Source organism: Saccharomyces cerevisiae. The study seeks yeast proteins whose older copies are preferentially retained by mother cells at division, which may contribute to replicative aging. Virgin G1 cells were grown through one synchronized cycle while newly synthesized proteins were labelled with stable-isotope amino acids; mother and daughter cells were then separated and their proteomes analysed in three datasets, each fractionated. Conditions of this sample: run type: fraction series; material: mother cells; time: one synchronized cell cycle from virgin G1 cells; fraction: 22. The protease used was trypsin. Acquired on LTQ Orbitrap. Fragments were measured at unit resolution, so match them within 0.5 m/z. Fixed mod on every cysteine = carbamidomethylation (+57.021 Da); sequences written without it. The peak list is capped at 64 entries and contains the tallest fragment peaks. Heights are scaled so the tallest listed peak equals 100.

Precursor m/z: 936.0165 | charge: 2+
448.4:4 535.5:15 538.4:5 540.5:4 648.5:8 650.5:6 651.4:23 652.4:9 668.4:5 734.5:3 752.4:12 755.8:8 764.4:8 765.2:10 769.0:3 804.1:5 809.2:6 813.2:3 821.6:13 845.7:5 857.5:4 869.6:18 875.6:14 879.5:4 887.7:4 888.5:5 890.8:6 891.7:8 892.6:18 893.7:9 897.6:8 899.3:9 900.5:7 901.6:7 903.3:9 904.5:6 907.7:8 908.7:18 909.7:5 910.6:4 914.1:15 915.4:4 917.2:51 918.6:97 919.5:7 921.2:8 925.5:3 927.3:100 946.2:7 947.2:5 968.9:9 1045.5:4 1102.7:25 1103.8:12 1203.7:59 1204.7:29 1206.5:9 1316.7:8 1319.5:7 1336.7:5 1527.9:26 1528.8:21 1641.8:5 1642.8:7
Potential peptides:
#1 QTNPNITGVANLLSTSLK (0.99)
Modified residues: none; Formula: C80H139N23O28; Intensity explained: 48%; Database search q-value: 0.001; Protein match: U1 small nuclear ribonucleoprotein 70 kDa homolog (SNP1, Q00916); Residues: 36-53
Fragment assignments:
448.4 4 y_4
535.5 15 y_5
538.4 5 b_5-NH3
540.5 4 none
648.5 8 y_6
650.5 6 none
651.4 23 b_6-NH3
652.4 9 b_6-NH3 13C
668.4 5 b_6
734.5 3 none
752.4 12 b_7-NH3
755.8 8 none
764.4 8 y_15^2
765.2 10 none
769.0 3 none
804.1 5 none
809.2 6 none
813.2 3 none
821.6 13 y_16^2
845.7 5 none
857.5 4 y_8-H2O
869.6 18 none
875.6 14 y_8
879.5 4 none
887.7 4 none
888.5 5 none
890.8 6 none
891.7 8 none
892.6 18 none
893.7 9 none
897.6 8 a_9
899.3 9 none
900.5 7 none
901.6 7 none
903.3 9 none
904.5 6 none
907.7 8 none
908.7 18 none
909.7 5 none
910.6 4 none
914.1 15 none
915.4 4 none
917.2 51 none
918.6 97 none
919.5 7 none
921.2 8 none
925.5 3 b_9
927.3 100 parent-H2O^2
946.2 7 none
947.2 5 none
968.9 9 none
1045.5 4 none
1102.7 25 y_11
1103.8 12 y_11 13C
1203.7 59 y_12
1204.7 29 y_12 13C
1206.5 9 none
1316.7 8 none
1319.5 7 none
1336.7 5 b_13
1527.9 26 y_15
1528.8 21 y_15 13C
1641.8 5 none
1642.8 7 none